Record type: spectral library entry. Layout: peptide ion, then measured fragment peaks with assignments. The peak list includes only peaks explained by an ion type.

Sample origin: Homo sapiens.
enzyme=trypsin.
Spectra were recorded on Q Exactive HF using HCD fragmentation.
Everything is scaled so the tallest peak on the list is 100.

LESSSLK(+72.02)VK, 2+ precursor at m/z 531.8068
(215.139 100) [a2] (243.134 37) [b2] (246.181 14) [y2] (399.187 15) [b4-H2O] (417.195 15) [b4] (446.292 17) [y3]
(646.410 14) [y5] (820.480 86) [y7] (949.509 17) [y8]
Estimated probability: 90%